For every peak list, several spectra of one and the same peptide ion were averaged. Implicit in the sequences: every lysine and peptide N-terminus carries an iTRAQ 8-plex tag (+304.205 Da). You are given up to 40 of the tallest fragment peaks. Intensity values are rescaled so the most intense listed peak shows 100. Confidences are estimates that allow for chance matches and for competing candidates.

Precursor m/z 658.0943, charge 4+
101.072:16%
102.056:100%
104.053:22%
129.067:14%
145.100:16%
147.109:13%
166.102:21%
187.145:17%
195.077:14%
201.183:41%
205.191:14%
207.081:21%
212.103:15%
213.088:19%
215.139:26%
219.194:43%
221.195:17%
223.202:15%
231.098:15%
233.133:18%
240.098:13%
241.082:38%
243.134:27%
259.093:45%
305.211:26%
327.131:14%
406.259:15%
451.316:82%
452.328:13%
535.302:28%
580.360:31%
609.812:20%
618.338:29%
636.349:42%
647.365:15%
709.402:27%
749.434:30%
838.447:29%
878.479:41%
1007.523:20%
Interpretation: TETLEEQTLEEAIEEEK (99%)
PTMs: only the fixed ones
Matched intensity: 48%
Cleavages seen: 10 of 16
Order taken from the database: Q7-I13
Fragment ions: 451.316: y1+; 580.360: y2+; 709.402: y3+; 838.447: y4+; 406.259: b1+; 535.302: b2+; 636.349: b3+; 749.434: b4+; 878.479: b5+; 1007.523: b6+; 618.338: b3-H2O+; 101.072: immonium Q; 102.056: immonium E; 305.211: tag ion

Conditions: Organism: Escherichia coli. The spectra were recorded with HCD fragmentation.